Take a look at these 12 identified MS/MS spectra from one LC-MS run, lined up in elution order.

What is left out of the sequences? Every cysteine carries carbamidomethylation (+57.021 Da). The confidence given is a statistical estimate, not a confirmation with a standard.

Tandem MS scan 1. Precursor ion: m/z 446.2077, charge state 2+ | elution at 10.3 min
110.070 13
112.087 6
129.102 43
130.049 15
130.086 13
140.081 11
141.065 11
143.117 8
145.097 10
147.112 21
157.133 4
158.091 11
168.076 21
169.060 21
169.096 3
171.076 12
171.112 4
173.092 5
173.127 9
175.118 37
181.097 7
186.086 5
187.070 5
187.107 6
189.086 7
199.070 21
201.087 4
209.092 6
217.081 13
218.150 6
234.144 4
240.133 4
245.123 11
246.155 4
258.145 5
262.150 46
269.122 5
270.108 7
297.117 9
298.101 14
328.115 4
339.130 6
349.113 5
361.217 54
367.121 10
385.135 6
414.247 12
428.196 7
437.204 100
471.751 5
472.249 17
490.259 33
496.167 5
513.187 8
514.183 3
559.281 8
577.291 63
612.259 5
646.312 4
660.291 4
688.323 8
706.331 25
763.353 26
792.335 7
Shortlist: {"QGESEVSR": "almost certain"}
Molecular formula: C34H58N12O16; Precursor mass error: -9.6 ppm; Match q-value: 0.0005
Identified fragments:
110.070 13 n/a
112.087 6 imm R-17
129.102 43 n/a
130.049 15 n/a
130.086 13 n/a
140.081 11 n/a
141.065 11 n/a
143.117 8 n/a
145.097 10 n/a
147.112 21 n/a
157.133 4 n/a
158.091 11 a2
168.076 21 b2-18
169.060 21 b2-17
169.096 3 int. VS-18
171.076 12 n/a
171.112 4 n/a
173.092 5 n/a
173.127 9 n/a
175.118 37 y1
181.097 7 n/a
186.086 5 b2
187.070 5 int. GE
187.107 6 int. VS
189.086 7 int. ES-28
199.070 21 int. ES-18
201.087 4 n/a
209.092 6 n/a
217.081 13 int. ES
218.150 6 n/a
234.144 4 n/a
240.133 4 n/a
245.123 11 y2-17
246.155 4 n/a
258.145 5 n/a
262.150 46 y2
269.122 5 n/a
270.108 7 n/a
297.117 9 b3-18
298.101 14 b3-17
328.115 4 n/a
339.130 6 n/a
349.113 5 n/a
361.217 54 y3
367.121 10 n/a
385.135 6 b4-17
414.247 12 n/a
428.196 7 n/a
437.204 100 prec-18^2+
471.751 5 n/a
472.249 17 y4-18
490.259 33 y4
496.167 5 n/a
513.187 8 b5-18
514.183 3 n/a
559.281 8 y5-18
577.291 63 y5
612.259 5 b6-18
646.312 4 n/a
660.291 4 n/a
688.323 8 y6-18
706.331 25 y6
763.353 26 y7
792.335 7 n/a

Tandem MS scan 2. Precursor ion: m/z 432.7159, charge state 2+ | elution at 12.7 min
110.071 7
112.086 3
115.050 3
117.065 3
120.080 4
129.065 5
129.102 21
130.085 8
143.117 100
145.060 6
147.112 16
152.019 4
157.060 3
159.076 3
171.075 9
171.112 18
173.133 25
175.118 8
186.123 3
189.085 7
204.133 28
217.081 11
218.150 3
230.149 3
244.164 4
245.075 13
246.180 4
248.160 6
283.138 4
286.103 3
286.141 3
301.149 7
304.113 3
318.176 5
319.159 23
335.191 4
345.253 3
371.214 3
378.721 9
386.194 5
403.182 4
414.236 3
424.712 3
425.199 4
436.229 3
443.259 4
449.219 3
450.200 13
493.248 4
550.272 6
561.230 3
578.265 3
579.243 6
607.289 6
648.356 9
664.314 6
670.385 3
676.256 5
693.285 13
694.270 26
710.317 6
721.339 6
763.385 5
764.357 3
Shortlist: {"TDSSEVVK": "highly likely"}
Molecular formula: C35H61N9O16; Precursor mass error: -7.4 ppm; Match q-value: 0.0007
Identified fragments:
110.071 7 n/a
112.086 3 n/a
115.050 3 n/a
117.065 3 n/a
120.080 4 n/a
129.065 5 n/a
129.102 21 y1-18
130.085 8 y1-17
143.117 100 n/a
145.060 6 n/a
147.112 16 y1
152.019 4 n/a
157.060 3 n/a
159.076 3 n/a
171.075 9 n/a
171.112 18 n/a
173.133 25 n/a
175.118 8 n/a
186.123 3 n/a
189.085 7 a2
204.133 28 n/a
217.081 11 b2
218.150 3 n/a
230.149 3 n/a
244.164 4 n/a
245.075 13 n/a
246.180 4 y2
248.160 6 n/a
283.138 4 n/a
286.103 3 b3-18
286.141 3 n/a
301.149 7 n/a
304.113 3 b3
318.176 5 n/a
319.159 23 n/a
335.191 4 n/a
345.253 3 y3
371.214 3 n/a
378.721 9 n/a
386.194 5 n/a
403.182 4 n/a
414.236 3 n/a
424.712 3 n/a
425.199 4 n/a
436.229 3 n/a
443.259 4 n/a
449.219 3 n/a
450.200 13 n/a
493.248 4 n/a
550.272 6 n/a
561.230 3 n/a
578.265 3 n/a
579.243 6 n/a
607.289 6 n/a
648.356 9 y6
664.314 6 n/a
670.385 3 n/a
676.256 5 n/a
693.285 13 n/a
694.270 26 n/a
710.317 6 n/a
721.339 6 n/a
763.385 5 y7
764.357 3 n/a

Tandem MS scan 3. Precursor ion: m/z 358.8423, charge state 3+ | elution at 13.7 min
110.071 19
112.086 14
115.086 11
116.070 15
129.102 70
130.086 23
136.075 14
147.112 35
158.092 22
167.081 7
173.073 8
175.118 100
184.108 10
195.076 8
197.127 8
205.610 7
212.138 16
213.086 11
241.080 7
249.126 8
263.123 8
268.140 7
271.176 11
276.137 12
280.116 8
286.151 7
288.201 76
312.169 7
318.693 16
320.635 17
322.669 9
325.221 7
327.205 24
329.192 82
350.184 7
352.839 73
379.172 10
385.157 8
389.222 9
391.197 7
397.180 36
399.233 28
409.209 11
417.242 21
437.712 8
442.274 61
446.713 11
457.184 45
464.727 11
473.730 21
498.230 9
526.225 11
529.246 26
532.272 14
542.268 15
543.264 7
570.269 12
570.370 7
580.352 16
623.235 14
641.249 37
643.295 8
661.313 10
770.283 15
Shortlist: {"QEREDELR": "almost certain"}
Molecular formula: C42H71N15O18; Precursor mass error: -4.7 ppm; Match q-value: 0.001
Identified fragments:
110.071 19 n/a
112.086 14 imm R-17
115.086 11 n/a
116.070 15 n/a
129.102 70 n/a
130.086 23 n/a
136.075 14 n/a
147.112 35 n/a
158.092 22 y1-17
167.081 7 n/a
173.073 8 n/a
175.118 100 y1
184.108 10 n/a
195.076 8 n/a
197.127 8 n/a
205.610 7 n/a
212.138 16 n/a
213.086 11 n/a
241.080 7 b2-17
249.126 8 n/a
263.123 8 b4-18^2+
268.140 7 int. ER-18
271.176 11 y2-17
276.137 12 n/a
280.116 8 n/a
286.151 7 int. ER
288.201 76 y2
312.169 7 n/a
318.693 16 n/a
320.635 17 b5-18^2+
322.669 9 n/a
325.221 7 n/a
327.205 24 n/a
329.192 82 n/a
350.184 7 n/a
352.839 73 prec-18^3+
379.172 10 n/a
385.157 8 b6-18^2+
389.222 9 n/a
391.197 7 n/a
397.180 36 b3-17
399.233 28 y3-18
409.209 11 y6^2+
417.242 21 y3
437.712 8 n/a
442.274 61 n/a
446.713 11 n/a
457.184 45 n/a
464.727 11 y7-18^2+
473.730 21 y7^2+
498.230 9 n/a
526.225 11 b4-17
529.246 26 n/a
532.272 14 y4
542.268 15 n/a
543.264 7 n/a
570.269 12 n/a
570.370 7 n/a
580.352 16 n/a
623.235 14 n/a
641.249 37 b5-17
643.295 8 y5-18
661.313 10 y5
770.283 15 b6-17

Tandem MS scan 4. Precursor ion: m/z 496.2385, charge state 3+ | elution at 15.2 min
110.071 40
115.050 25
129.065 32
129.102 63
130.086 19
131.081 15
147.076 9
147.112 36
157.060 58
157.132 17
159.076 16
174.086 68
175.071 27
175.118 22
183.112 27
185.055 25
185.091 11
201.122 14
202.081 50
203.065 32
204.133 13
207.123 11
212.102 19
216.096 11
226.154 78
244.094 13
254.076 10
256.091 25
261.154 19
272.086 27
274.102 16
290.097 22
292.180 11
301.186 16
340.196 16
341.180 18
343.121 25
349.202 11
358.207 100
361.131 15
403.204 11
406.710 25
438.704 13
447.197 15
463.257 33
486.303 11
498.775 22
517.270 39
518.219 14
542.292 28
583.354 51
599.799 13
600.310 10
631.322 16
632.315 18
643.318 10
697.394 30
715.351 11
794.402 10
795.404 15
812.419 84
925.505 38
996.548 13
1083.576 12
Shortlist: {"NSSDSAIDNPKPNK": "almost certain"}
Molecular formula: C60H99N19O25; Precursor mass error: -8.2 ppm; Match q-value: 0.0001
Identified fragments:
110.071 40 n/a
115.050 25 n/a
129.065 32 n/a
129.102 63 y1-18
130.086 19 y1-17
131.081 15 y2^2+
147.076 9 int. SS-28
147.112 36 y1
157.060 58 int. SS-18
157.132 17 n/a
159.076 16 int. SA
174.086 68 a2
175.071 27 int. SS
175.118 22 n/a
183.112 27 n/a
185.055 25 b2-17
185.091 11 n/a
201.122 14 n/a
202.081 50 b2
203.065 32 int. SD
204.133 13 n/a
207.123 11 n/a
212.102 19 int. NP
216.096 11 n/a
226.154 78 int. PK
244.094 13 n/a
254.076 10 n/a
256.091 25 int. DSA-18
261.154 19 y2
272.086 27 b3-17
274.102 16 int. DSA
290.097 22 int. SSD
292.180 11 y5^2+
301.186 16 n/a
340.196 16 y3-18
341.180 18 y3-17
343.121 25 n/a
349.202 11 y6^2+
358.207 100 y3
361.131 15 int. SDSA
403.204 11 n/a
406.710 25 y7^2+
438.704 13 n/a
447.197 15 n/a
463.257 33 y8^2+
486.303 11 y4
498.775 22 y9^2+
517.270 39 n/a
518.219 14 n/a
542.292 28 y10^2+
583.354 51 y5
599.799 13 y11^2+
600.310 10 n/a
631.322 16 n/a
632.315 18 n/a
643.318 10 y12^2+
697.394 30 y6
715.351 11 n/a
794.402 10 y7-18
795.404 15 y7-17
812.419 84 y7
925.505 38 y8
996.548 13 y9
1083.576 12 y10

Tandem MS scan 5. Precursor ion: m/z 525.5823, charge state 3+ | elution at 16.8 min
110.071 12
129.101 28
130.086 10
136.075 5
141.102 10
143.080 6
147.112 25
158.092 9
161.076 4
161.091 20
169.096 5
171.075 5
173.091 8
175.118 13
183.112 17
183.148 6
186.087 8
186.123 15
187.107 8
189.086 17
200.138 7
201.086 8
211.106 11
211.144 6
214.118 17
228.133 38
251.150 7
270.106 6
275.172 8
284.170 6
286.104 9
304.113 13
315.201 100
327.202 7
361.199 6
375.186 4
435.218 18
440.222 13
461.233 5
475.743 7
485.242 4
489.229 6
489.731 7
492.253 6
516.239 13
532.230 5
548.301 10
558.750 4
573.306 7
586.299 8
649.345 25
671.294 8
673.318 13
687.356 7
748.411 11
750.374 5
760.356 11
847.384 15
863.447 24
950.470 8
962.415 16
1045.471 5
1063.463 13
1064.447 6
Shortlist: {"LNVNATDSSSTSNHK": "almost certain"}
Molecular formula: C62H103N21O27; Precursor mass error: -5.2 ppm; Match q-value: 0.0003
Identified fragments:
110.071 12 imm H
129.101 28 y1-18
130.086 10 y1-17
136.075 5 n/a
141.102 10 n/a
143.080 6 n/a
147.112 25 y1
158.092 9 n/a
161.076 4 n/a
161.091 20 n/a
169.096 5 n/a
171.075 5 n/a
173.091 8 n/a
175.118 13 n/a
183.112 17 n/a
183.148 6 n/a
186.087 8 n/a
186.123 15 n/a
187.107 8 n/a
189.086 17 n/a
200.138 7 a2
201.086 8 n/a
211.106 11 b2-17
211.144 6 n/a
214.118 17 n/a
228.133 38 b2
251.150 7 n/a
270.106 6 n/a
275.172 8 n/a
284.170 6 y2
286.104 9 int. TDS-18
304.113 13 int. TDS
315.201 100 n/a
327.202 7 b3
361.199 6 n/a
375.186 4 n/a
435.218 18 n/a
440.222 13 n/a
461.233 5 n/a
475.743 7 n/a
485.242 4 y4
489.229 6 n/a
489.731 7 n/a
492.253 6 n/a
516.239 13 n/a
532.230 5 y10^2+
548.301 10 n/a
558.750 4 y11-18^2+
573.306 7 n/a
586.299 8 y5
649.345 25 n/a
671.294 8 n/a
673.318 13 y6
687.356 7 n/a
748.411 11 n/a
750.374 5 n/a
760.356 11 y7
847.384 15 y8
863.447 24 n/a
950.470 8 n/a
962.415 16 y9
1045.471 5 y10-18
1063.463 13 y10
1064.447 6 n/a

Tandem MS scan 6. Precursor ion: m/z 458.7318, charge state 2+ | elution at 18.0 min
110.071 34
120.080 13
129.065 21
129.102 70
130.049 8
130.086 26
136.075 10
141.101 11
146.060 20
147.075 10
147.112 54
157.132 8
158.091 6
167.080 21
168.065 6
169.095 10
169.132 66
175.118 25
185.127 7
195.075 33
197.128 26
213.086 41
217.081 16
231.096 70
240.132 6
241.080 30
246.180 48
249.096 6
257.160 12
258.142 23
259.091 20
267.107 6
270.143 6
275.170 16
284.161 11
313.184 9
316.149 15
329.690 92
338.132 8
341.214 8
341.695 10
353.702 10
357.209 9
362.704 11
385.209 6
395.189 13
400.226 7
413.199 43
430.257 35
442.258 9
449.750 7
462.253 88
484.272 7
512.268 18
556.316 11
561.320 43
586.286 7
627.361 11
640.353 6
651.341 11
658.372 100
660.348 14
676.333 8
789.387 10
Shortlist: {"EEPVSEVK": "almost certain"}
Molecular formula: C39H65N9O16; Precursor mass error: -6.4 ppm; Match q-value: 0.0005
Identified fragments:
110.071 34 n/a
120.080 13 n/a
129.065 21 n/a
129.102 70 y1-18
130.049 8 n/a
130.086 26 y1-17
136.075 10 n/a
141.101 11 n/a
146.060 20 n/a
147.075 10 n/a
147.112 54 y1
157.132 8 n/a
158.091 6 n/a
167.080 21 n/a
168.065 6 n/a
169.095 10 n/a
169.132 66 int. PV-28
175.118 25 n/a
185.127 7 n/a
195.075 33 n/a
197.128 26 int. PV
213.086 41 n/a
217.081 16 int. SE
231.096 70 a2
240.132 6 n/a
241.080 30 b2-18
246.180 48 y2
249.096 6 n/a
257.160 12 n/a
258.142 23 n/a
259.091 20 b2
267.107 6 n/a
270.143 6 n/a
275.170 16 n/a
284.161 11 int. PVS
313.184 9 n/a
316.149 15 int. VSE
329.690 92 y6^2+
338.132 8 b3-18
341.214 8 n/a
341.695 10 n/a
353.702 10 n/a
357.209 9 y3-18
362.704 11 n/a
385.209 6 y7-18^2+
395.189 13 n/a
400.226 7 n/a
413.199 43 int. EPVS
430.257 35 n/a
442.258 9 n/a
449.750 7 n/a
462.253 88 y4
484.272 7 n/a
512.268 18 int. PVSEV
556.316 11 n/a
561.320 43 y5
586.286 7 n/a
627.361 11 n/a
640.353 6 n/a
651.341 11 n/a
658.372 100 y6
660.348 14 n/a
676.333 8 n/a
789.387 10 n/a

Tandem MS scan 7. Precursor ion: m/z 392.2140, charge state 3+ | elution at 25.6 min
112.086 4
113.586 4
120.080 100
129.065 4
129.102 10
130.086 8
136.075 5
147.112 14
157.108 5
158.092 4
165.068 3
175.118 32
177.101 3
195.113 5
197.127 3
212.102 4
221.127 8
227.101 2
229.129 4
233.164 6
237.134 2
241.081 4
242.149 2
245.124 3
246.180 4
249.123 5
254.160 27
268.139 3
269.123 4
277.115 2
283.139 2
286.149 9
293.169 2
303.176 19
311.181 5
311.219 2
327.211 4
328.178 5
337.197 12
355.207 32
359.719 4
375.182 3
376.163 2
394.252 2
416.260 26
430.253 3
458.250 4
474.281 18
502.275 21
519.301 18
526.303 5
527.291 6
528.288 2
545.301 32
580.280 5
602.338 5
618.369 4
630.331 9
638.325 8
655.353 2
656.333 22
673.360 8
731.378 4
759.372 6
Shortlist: {"RPTFQELQR": "almost certain"}
Molecular formula: C51H83N17O15; Precursor mass error: -4.5 ppm; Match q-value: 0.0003
Identified fragments:
112.086 4 imm R-17
113.586 4 n/a
120.080 100 imm F
129.065 4 n/a
129.102 10 n/a
130.086 8 n/a
136.075 5 n/a
147.112 14 n/a
157.108 5 y1-18
158.092 4 y1-17
165.068 3 n/a
175.118 32 y1
177.101 3 n/a
195.113 5 n/a
197.127 3 n/a
212.102 4 n/a
221.127 8 int. TF-28
227.101 2 n/a
229.129 4 n/a
233.164 6 n/a
237.134 2 b2-17
241.081 4 n/a
242.149 2 int. LQ
245.124 3 n/a
246.180 4 n/a
249.123 5 int. TF
254.160 27 b2
268.139 3 n/a
269.123 4 n/a
277.115 2 n/a
283.139 2 n/a
286.149 9 y2-17
293.169 2 n/a
303.176 19 y2
311.181 5 n/a
311.219 2 n/a
327.211 4 a3
328.178 5 y5-18^2+
337.197 12 b3-18
355.207 32 b3
359.719 4 n/a
375.182 3 n/a
376.163 2 n/a
394.252 2 n/a
416.260 26 y3
430.253 3 n/a
458.250 4 n/a
474.281 18 a4
502.275 21 b4
519.301 18 n/a
526.303 5 n/a
527.291 6 y4-18
528.288 2 n/a
545.301 32 y4
580.280 5 n/a
602.338 5 a5
618.369 4 n/a
630.331 9 b5
638.325 8 n/a
655.353 2 y5-18
656.333 22 y5-17
673.360 8 y5
731.378 4 a6
759.372 6 b6

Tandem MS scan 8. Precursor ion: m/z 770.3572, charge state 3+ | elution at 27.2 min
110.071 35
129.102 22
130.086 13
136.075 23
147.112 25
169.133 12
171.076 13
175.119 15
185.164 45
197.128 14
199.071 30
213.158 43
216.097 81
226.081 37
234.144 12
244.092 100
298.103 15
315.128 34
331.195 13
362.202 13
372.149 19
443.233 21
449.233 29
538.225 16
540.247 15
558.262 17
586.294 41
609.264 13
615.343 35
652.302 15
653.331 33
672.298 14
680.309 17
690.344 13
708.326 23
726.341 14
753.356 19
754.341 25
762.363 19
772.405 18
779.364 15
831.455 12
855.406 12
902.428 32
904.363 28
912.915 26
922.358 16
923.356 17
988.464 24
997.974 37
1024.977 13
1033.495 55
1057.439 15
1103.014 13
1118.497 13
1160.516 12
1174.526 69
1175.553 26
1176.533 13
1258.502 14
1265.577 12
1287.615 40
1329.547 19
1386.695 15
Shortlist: {"NEAGIDEGHVIGESESVHSGASK": "almost certain"}
Molecular formula: C94H149N29O39; Precursor mass error: -3.0 ppm; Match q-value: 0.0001
Identified fragments:
110.071 35 imm H
129.102 22 y1-18
130.086 13 y1-17
136.075 23 n/a
147.112 25 y1
169.133 12 n/a
171.076 13 n/a
175.119 15 n/a
185.164 45 int. VI-28
197.128 14 n/a
199.071 30 n/a
213.158 43 int. VI
216.097 81 a2
226.081 37 b2-18
234.144 12 y2
244.092 100 b2
298.103 15 b3-17
315.128 34 b3
331.195 13 n/a
362.202 13 y4
372.149 19 b4
443.233 21 n/a
449.233 29 y5
538.225 16 n/a
540.247 15 n/a
558.262 17 n/a
586.294 41 y6
609.264 13 n/a
615.343 35 n/a
652.302 15 b13-18^2+
653.331 33 n/a
672.298 14 n/a
680.309 17 n/a
690.344 13 n/a
708.326 23 n/a
726.341 14 n/a
753.356 19 y15-18^2+
754.341 25 n/a
762.363 19 y15^2+
772.405 18 n/a
779.364 15 n/a
831.455 12 n/a
855.406 12 y17^2+
902.428 32 n/a
904.363 28 n/a
912.915 26 y18^2+
922.358 16 n/a
923.356 17 n/a
988.464 24 y10
997.974 37 y20^2+
1024.977 13 y21-17^2+
1033.495 55 y21^2+
1057.439 15 n/a
1103.014 13 n/a
1118.497 13 b11-17
1160.516 12 n/a
1174.526 69 y12
1175.553 26 n/a
1176.533 13 n/a
1258.502 14 n/a
1265.577 12 n/a
1287.615 40 y13
1329.547 19 n/a
1386.695 15 y14

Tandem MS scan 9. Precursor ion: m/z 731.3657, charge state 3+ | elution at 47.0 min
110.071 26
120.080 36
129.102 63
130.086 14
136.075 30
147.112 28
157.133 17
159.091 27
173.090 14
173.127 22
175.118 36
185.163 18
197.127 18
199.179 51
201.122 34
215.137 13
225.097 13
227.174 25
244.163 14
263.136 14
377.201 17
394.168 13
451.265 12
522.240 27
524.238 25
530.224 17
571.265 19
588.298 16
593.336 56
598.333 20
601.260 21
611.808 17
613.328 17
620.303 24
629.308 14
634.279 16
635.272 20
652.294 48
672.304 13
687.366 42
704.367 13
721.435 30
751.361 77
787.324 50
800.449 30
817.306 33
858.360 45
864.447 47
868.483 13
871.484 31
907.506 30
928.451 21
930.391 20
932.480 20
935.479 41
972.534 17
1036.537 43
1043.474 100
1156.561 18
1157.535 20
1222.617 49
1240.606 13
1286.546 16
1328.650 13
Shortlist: {"IISHFSQDDLTALVQM[+15.9949]TEK": "almost certain"}
Molecular formula: C95H154N24O33S; Precursor mass error: -3.6 ppm; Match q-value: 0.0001
Identified fragments:
110.071 26 imm H
120.080 36 imm F
129.102 63 y1-18
130.086 14 y1-17
136.075 30 n/a
147.112 28 y1
157.133 17 n/a
159.091 27 n/a
173.090 14 int. TA
173.127 22 int. IS-28
175.118 36 n/a
185.163 18 n/a
197.127 18 int. LT-18
199.179 51 a2
201.122 34 int. IS
215.137 13 int. LT
225.097 13 int. SH
227.174 25 b2
244.163 14 n/a
263.136 14 n/a
377.201 17 y3
394.168 13 n/a
451.265 12 b4
522.240 27 b9^2+
524.238 25 y4
530.224 17 n/a
571.265 19 n/a
588.298 16 y5-64
593.336 56 n/a
598.333 20 b5
601.260 21 n/a
611.808 17 n/a
613.328 17 n/a
620.303 24 b11-18^2+
629.308 14 b11^2+
634.279 16 y5-18
635.272 20 y5-17
652.294 48 y5
672.304 13 n/a
687.366 42 y6-64
704.367 13 n/a
721.435 30 n/a
751.361 77 y6
787.324 50 n/a
800.449 30 y7-64
817.306 33 n/a
858.360 45 n/a
864.447 47 y7
868.483 13 n/a
871.484 31 y8-64
907.506 30 n/a
928.451 21 b8
930.391 20 n/a
932.480 20 n/a
935.479 41 y8
972.534 17 y9-64
1036.537 43 y9
1043.474 100 b9
1156.561 18 b10
1157.535 20 n/a
1222.617 49 n/a
1240.606 13 n/a
1286.546 16 n/a
1328.650 13 b12

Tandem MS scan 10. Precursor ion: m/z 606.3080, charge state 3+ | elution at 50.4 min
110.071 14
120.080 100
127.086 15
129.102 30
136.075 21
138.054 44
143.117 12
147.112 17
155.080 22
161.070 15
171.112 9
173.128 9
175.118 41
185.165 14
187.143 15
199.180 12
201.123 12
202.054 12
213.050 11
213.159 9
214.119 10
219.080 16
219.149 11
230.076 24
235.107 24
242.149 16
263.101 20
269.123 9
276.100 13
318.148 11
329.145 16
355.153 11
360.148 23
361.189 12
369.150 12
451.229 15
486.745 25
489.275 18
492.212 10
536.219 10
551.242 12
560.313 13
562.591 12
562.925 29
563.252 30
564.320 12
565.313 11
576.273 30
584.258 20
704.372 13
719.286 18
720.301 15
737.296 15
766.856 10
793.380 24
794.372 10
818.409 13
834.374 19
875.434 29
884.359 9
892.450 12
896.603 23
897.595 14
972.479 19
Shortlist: {"DFLQLVEPGGGGSANSLR": "highly likely"}
Molecular formula: C78H125N23O27; Precursor mass error: -5.1 ppm; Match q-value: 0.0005
Identified fragments:
110.071 14 n/a
120.080 100 imm F
127.086 15 n/a
129.102 30 n/a
136.075 21 n/a
138.054 44 n/a
143.117 12 n/a
147.112 17 n/a
155.080 22 n/a
161.070 15 n/a
171.112 9 n/a
173.128 9 n/a
175.118 41 y1
185.165 14 n/a
187.143 15 n/a
199.180 12 n/a
201.123 12 n/a
202.054 12 n/a
213.050 11 n/a
213.159 9 n/a
214.119 10 n/a
219.080 16 n/a
219.149 11 n/a
230.076 24 n/a
235.107 24 a2
242.149 16 n/a
263.101 20 b2
269.123 9 int. PGGG
276.100 13 n/a
318.148 11 n/a
329.145 16 n/a
355.153 11 n/a
360.148 23 int. SANS
361.189 12 n/a
369.150 12 n/a
451.229 15 n/a
486.745 25 y11^2+
489.275 18 y4
492.212 10 n/a
536.219 10 n/a
551.242 12 n/a
560.313 13 y5
562.591 12 n/a
562.925 29 n/a
563.252 30 n/a
564.320 12 n/a
565.313 11 n/a
576.273 30 n/a
584.258 20 n/a
704.372 13 y7
719.286 18 n/a
720.301 15 n/a
737.296 15 n/a
766.856 10 n/a
793.380 24 n/a
794.372 10 n/a
818.409 13 y9
834.374 19 n/a
875.434 29 y10
884.359 9 n/a
892.450 12 n/a
896.603 23 n/a
897.595 14 n/a
972.479 19 y11

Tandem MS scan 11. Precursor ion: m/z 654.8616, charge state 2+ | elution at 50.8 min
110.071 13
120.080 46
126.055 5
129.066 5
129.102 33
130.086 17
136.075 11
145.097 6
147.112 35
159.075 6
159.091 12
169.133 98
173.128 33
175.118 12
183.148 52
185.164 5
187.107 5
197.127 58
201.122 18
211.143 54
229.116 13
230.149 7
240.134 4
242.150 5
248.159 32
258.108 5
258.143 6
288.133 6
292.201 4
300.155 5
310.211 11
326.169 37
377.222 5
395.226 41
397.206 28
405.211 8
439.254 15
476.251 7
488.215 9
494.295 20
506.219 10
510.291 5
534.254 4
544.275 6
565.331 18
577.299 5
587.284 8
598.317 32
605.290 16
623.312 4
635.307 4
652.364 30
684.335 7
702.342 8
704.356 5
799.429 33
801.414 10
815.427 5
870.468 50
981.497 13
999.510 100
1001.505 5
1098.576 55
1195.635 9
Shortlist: {"LPVEAFSAVFTK": "almost certain"}
Molecular formula: C63H97N13O17; Precursor mass error: -3.0 ppm; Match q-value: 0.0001
Identified fragments:
110.071 13 n/a
120.080 46 imm F
126.055 5 n/a
129.066 5 n/a
129.102 33 y1-18
130.086 17 y1-17
136.075 11 n/a
145.097 6 n/a
147.112 35 y1
159.075 6 int. SA
159.091 12 n/a
169.133 98 int. PV-28
173.128 33 n/a
175.118 12 n/a
183.148 52 a2
185.164 5 n/a
187.107 5 n/a
197.127 58 int. PV
201.122 18 int. VE-28
211.143 54 b2
229.116 13 int. VE
230.149 7 y2-18
240.134 4 int. SAV-18
242.150 5 n/a
248.159 32 y2
258.108 5 n/a
258.143 6 int. SAV
288.133 6 n/a
292.201 4 b3-18
300.155 5 int. VEA
310.211 11 b3
326.169 37 int. PVE
377.222 5 y3-18
395.226 41 y3
397.206 28 int. PVEA
405.211 8 int. FSAV
439.254 15 b4
476.251 7 n/a
488.215 9 n/a
494.295 20 y4
506.219 10 n/a
510.291 5 b5
534.254 4 n/a
544.275 6 int. PVEAF
565.331 18 y5
577.299 5 n/a
587.284 8 n/a
598.317 32 y11^2+
605.290 16 n/a
623.312 4 n/a
635.307 4 n/a
652.364 30 y6
684.335 7 n/a
702.342 8 n/a
704.356 5 n/a
799.429 33 y7
801.414 10 n/a
815.427 5 b8
870.468 50 y8
981.497 13 y9-18
999.510 100 y9
1001.505 5 n/a
1098.576 55 y10
1195.635 9 y11

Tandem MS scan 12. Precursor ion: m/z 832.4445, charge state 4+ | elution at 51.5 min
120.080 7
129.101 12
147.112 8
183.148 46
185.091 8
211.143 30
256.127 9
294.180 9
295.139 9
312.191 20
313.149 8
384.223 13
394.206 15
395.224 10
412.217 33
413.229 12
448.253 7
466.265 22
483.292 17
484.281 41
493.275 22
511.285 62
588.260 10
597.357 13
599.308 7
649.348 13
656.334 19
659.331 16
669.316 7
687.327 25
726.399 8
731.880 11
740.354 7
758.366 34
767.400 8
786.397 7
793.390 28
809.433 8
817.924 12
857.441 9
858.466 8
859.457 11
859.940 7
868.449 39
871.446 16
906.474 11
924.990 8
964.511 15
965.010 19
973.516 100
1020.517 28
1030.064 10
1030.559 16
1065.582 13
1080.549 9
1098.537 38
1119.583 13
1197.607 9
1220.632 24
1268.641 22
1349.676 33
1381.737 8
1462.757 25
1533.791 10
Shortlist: {"GPSAVVPSTSTGGVALPITTAIETVNIHGDHSLK": "almost certain"}
Molecular formula: C145H240N40O49; Precursor mass error: -0.9 ppm; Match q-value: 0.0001
Identified fragments:
120.080 7 n/a
129.101 12 y1-18
147.112 8 y1
183.148 46 int. LP-28
185.091 8 int. PS
211.143 30 int. LP
256.127 9 int. PSA
294.180 9 int. PIT-18
295.139 9 b4-18
312.191 20 int. PIT
313.149 8 b4
384.223 13 a5
394.206 15 b5-18
395.224 10 n/a
412.217 33 b5
413.229 12 n/a
448.253 7 n/a
466.265 22 n/a
483.292 17 a6
484.281 41 y4
493.275 22 b6-18
511.285 62 b6
588.260 10 n/a
597.357 13 int. PITTAI
599.308 7 y5
649.348 13 y18^3+
656.334 19 y6
659.331 16 n/a
669.316 7 n/a
687.327 25 n/a
726.399 8 n/a
731.880 11 y13^2+
740.354 7 n/a
758.366 34 n/a
767.400 8 y14^2+
786.397 7 n/a
793.390 28 y7
809.433 8 n/a
817.924 12 y15^2+
857.441 9 n/a
858.466 8 n/a
859.457 11 n/a
859.940 7 y16-17^2+
868.449 39 y16^2+
871.446 16 n/a
906.474 11 y8
924.990 8 y17^2+
964.511 15 y18-18^2+
965.010 19 y18-17^2+
973.516 100 y18^2+
1020.517 28 y9
1030.064 10 y19^2+
1030.559 16 y19^2+ 13C
1065.582 13 y20^2+
1080.549 9 n/a
1098.537 38 b13
1119.583 13 y10
1197.607 9 b14
1220.632 24 y11
1268.641 22 b15
1349.676 33 y12
1381.737 8 b16
1462.757 25 y13
1533.791 10 y14

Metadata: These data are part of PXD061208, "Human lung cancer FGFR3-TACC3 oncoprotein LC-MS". The sample was sourced from Homo sapiens. Recorded for this sample: strain: A549; material: cell lysate immunoprecipitate; genotype: FGFR3 overexpression; extract: anti-FLAG immunoprecipitation. The digesting enzyme was trypsin. Tandem mass spectra were obtained on Orbitrap Exploris 480 by means of HCD fragmentation.